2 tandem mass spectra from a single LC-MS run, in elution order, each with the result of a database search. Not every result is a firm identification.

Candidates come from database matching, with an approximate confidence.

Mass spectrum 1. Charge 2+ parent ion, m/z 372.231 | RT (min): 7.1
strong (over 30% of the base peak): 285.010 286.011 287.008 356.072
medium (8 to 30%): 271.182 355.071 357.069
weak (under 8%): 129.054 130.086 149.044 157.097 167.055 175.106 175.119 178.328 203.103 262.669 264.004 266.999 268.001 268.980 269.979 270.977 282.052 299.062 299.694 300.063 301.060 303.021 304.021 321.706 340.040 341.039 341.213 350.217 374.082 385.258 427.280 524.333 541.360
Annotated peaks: none made
Assignment: no peptide assigned

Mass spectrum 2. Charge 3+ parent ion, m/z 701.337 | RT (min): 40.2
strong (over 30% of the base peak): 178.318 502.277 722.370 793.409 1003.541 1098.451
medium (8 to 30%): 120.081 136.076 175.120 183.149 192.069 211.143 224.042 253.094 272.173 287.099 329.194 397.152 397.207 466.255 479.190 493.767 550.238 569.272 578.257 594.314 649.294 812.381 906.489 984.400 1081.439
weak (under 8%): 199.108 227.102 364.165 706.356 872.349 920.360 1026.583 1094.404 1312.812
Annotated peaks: none made
Assignment: no reliable match

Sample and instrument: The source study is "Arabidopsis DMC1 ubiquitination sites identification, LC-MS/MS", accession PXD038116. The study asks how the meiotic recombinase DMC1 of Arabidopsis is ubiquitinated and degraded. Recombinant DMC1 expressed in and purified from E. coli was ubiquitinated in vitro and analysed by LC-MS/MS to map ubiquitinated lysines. Sample details: organism: Arabidopsis thaliana; material: recombinant DMC1 protein purified from Escherichia coli; treatment: in vitro ubiquitination assay. Proteins were digested with trypsin. Mass spectrometer: Orbitrap Fusion Lumos.